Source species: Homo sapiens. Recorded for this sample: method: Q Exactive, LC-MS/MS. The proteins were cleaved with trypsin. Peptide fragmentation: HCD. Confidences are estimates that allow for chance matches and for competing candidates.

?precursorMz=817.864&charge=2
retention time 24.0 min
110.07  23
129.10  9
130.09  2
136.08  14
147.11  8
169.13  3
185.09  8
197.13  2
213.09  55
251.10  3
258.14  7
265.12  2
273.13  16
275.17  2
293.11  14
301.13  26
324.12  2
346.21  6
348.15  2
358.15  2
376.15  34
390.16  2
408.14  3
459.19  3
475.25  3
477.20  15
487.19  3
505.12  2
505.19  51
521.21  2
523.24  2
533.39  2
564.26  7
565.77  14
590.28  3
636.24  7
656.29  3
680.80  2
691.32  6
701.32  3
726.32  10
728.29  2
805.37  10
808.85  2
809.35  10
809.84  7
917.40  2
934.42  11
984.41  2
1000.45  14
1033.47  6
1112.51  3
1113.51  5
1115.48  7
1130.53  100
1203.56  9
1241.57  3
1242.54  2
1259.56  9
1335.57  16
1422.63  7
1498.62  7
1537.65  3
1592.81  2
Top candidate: PDYEPVENTDEAQK (confident)
Calculated mass: 1633.7108 Da | Taxon: Homo sapiens | Precursor neutral mass: 1633.713 Da | Residues whose order the peaks leave open: none
Peaks accounted for:
ion	m/z
y10	1130.53
b2	213.09
b4	505.19
b3	376.15
a4	477.20
Y immonium	136.08
int. YE	293.11
y10(2+)	565.77
y8	934.42
y7	805.37
parent-NH3(2+)	809.35
y1-H2O	129.10
y11	1259.56
y1	147.11
a2	185.09
y2-NH3	258.14
y12	1422.63
y9	1033.47
y6	691.32
y3	346.21
y10-NH3	1113.51
int. DYE	408.14
int. PV-CO	169.13
b6	701.32
y11-H2O	1241.57
y10-H2O	1112.51
y13	1537.65
y5	590.28
b4-H2O	487.19
int. PVENTD	656.29
y4	475.25
y1-NH3	130.09
a3	348.15
int. PV	197.13
y11-NH3	1242.54
int. YE-CO	265.12
y8-NH3	917.40
parent-H2O(2+)	808.85
y2	275.17